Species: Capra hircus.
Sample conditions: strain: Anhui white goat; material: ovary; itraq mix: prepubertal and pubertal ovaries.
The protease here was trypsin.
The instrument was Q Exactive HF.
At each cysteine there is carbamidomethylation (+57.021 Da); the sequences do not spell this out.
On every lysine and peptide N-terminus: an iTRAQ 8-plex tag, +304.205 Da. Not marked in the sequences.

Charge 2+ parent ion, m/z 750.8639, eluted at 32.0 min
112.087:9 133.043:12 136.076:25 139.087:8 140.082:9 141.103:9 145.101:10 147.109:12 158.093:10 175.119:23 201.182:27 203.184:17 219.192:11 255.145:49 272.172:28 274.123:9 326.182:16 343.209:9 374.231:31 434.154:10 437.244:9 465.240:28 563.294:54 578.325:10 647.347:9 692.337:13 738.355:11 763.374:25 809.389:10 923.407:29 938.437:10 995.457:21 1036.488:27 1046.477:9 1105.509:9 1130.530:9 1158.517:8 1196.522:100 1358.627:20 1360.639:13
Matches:
#1 CLCAEGYAPR: confident
Modifications: only the fixed ones
Formula: C56[13C]7H101N18[15N]O19S2
Calculated monoisotopic mass: 1499.7168 Da
Precursor mass error: -2.3 ppm
Share of listed intensity explained: 60%
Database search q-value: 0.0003
Protein's organism: Capra hircus
Precursor neutral mass: 1499.713 Da
Fragment annotation: R-NH3 immonium 112.087; C(cam) immonium 133.043; Y immonium 136.076; y1-NH3 158.093; y1 175.119; y2-NH3 255.145; y2 272.172; int(LC) 274.123; y3-NH3 326.182; y3 343.209; a1 437.244; b1 465.240; y5 563.294; b2 578.325; y6 692.337; b3 738.355; y7 763.374; b4 809.389; y8 923.407; b5 938.437; b6 995.457; y9 1036.488; a7 1130.530; b7 1158.517